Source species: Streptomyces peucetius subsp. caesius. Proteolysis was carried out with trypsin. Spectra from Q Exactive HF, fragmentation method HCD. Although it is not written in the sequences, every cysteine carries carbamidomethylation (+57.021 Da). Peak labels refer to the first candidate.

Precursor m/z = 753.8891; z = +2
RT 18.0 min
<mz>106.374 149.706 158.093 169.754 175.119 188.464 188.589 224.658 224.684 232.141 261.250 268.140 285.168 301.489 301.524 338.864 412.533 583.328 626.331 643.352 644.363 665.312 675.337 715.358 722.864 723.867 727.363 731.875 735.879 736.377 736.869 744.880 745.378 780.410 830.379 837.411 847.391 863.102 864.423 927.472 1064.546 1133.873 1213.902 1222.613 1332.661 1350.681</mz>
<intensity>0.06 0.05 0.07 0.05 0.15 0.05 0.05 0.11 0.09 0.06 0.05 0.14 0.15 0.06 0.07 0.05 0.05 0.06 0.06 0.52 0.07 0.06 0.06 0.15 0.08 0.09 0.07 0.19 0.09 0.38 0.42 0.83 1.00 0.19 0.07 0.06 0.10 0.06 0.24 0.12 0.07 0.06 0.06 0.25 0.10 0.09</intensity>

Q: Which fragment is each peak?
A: 175.119: y1 +R, 232.141: y2 +G, 643.352: y7, 780.410: y8 +H, 927.472: y9 +F, 1064.546: y10 +H, 1222.613: y12 +GT, 285.168: b2 +QR, 727.363: b6, 864.423: b7 +H, 1332.661: b13, 158.093: y1-NH3, 626.331: y7-NH3, 268.140: b2-NH3, 847.391: b7-NH3, 744.880: precursor-H2O++, 745.378: precursor-NH3++

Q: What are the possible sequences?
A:
* QRGTHFHPGTGVGR (prob. 99%)

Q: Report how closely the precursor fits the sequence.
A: Referenced to the computed m/z of 753.8873, the error is +2.4 ppm.

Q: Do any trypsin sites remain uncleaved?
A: The peptide has 1, after R2.

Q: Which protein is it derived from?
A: Large ribosomal subunit protein bL27 (rpmA, A0ABY6I7Z9), residues 40 to 53.

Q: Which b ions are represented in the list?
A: b2, b6, b7 and b13.